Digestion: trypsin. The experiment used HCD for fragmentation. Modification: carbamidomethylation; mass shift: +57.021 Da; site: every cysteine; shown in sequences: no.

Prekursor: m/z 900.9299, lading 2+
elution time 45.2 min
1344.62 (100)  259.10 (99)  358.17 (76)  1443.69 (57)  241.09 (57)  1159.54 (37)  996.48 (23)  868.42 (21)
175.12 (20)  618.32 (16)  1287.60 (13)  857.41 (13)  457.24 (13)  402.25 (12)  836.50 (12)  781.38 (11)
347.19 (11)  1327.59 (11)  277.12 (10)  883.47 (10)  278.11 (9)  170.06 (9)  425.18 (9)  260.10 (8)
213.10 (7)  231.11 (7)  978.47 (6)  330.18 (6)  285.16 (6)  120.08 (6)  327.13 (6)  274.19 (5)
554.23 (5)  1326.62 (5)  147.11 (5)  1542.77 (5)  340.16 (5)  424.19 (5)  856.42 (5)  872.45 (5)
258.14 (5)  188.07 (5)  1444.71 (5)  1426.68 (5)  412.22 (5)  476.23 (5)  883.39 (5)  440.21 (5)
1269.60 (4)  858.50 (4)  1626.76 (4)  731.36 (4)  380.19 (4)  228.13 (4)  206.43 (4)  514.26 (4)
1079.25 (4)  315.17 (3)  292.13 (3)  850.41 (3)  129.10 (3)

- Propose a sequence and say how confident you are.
  (carb)-GSAVVGQYQSYSEQVR
P(correct): 0.99

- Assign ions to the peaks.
  175.12	y1
274.19	y2
402.25	y3
618.32	y5
781.38	y6
868.42	y7
996.48	y8
1159.54	y9
1287.60	y10
1344.62	y11
1443.69	y12
188.07	b2
259.10	b3
358.17	b4
457.24	b5
514.26	b6
850.41	y7-H2O
978.47	y8-H2O
1327.59	y11-NH3
170.06	b2-H2O
241.09	b3-H2O
340.16	b4-H2O
231.11	a3
330.18	a4
228.13	int QV
258.14	int SAV
285.16	int VGQ
292.13	int QY

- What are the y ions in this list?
  y1, y2, y3, y5, y6, y7, y8, y9, y10, y11 and y12.